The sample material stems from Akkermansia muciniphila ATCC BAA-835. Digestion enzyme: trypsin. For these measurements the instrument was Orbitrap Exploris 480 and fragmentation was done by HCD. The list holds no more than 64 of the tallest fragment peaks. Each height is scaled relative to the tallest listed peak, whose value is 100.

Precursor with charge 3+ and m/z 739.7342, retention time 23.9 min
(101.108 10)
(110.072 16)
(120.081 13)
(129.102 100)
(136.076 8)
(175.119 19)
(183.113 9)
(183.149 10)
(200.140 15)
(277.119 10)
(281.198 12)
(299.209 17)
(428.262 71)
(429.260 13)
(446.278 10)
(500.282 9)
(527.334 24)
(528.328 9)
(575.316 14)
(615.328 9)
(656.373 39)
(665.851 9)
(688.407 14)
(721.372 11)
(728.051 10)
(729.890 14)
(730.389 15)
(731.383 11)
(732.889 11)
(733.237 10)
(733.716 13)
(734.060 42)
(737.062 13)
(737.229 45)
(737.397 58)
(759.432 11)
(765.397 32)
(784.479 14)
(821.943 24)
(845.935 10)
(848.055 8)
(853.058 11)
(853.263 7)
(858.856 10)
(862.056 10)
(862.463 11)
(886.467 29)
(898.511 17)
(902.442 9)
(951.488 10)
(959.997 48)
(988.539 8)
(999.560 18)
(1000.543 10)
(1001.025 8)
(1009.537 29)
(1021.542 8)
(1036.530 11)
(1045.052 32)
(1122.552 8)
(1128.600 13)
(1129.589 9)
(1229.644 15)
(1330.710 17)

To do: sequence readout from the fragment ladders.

Precursor neutral mass is 2216.181 Da (m/z 739.7342, charge state 3+).

With water plus a proton (19.018) as the starting point, the y ladder from the C-terminus reads:
y1 175.119: +156.101 = R
y 428.262: +253.143 = possibly P + R (order not shown)
y 527.334: +99.072 = V
y 656.373: +129.039 = E
y 784.479: +128.106 = K
y 898.511: +114.032 = N
y 999.560: +101.049 = T
y 1128.600: +129.040 = E
y 1229.644: +101.044 = T
y 1330.710: +101.066 = T
Last y ion to whole peptide (MH+): 886.48 = an unassigned stretch

b ladder from the N-terminus, baseline proton = 1.007:
b2 200.140: +199.133 = possibly A + K (order not shown)
b3 299.209: +99.069 = V
b4 446.278: +147.069 = F
b5 575.316: +129.038 = E
b6 688.407: +113.091 = L/I
b7 759.432: +71.025 = A
b9 988.539: +229.107 = possibly Q + T (order not shown)

b 759.432 plus y 1330.710 differs from the neutral mass plus two protons by 128.05 = Q

So far the sequence reads [199.133 Da]VFELAQTTETNKEV[253.143 Da]R, with masses in place of the unread parts. Any L could be I.

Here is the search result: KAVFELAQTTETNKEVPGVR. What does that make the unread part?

Gap 199.133 -> KA (199.132)
Gap 253.143 -> PGV (253.143)
Calculated mass 2216.180 Da; observed 2216.181 Da.

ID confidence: near certain, 99%
Marked peaks: 428.262 y4; 959.997 y17^2; 734.060 precursor-NH3^3; 656.373 y6; 765.397 y14^2; 1045.052 y19^2; 886.467 y16^2; 1009.537 y18^2; 821.943 y15^2; 527.334 y5; 175.119 y1; 999.560 y9; 1330.710 y12; 299.209 b3; 898.511 y8; 730.389 y13^2+i; 1229.644 y11; 200.140 b2; 575.316 b5; 688.407 b6; 729.890 y13^2; 784.479 y7; 120.081 immonium F; 1128.600 y10; 281.198 b3-H2O; 1036.530 y19-NH3^2; 759.432 b7; 721.372 y13-NH3^2; 845.935 b15^2; 101.108 a1; 277.119 internal-FE; 446.278 b4; 1000.543 y18-H2O^2; 951.488 y17-NH3^2; 665.851 y12^2; 183.113 b2-NH3; 500.282 y9^2; 615.328 y11^2; 988.539 b9; 1001.025 y18-NH3^2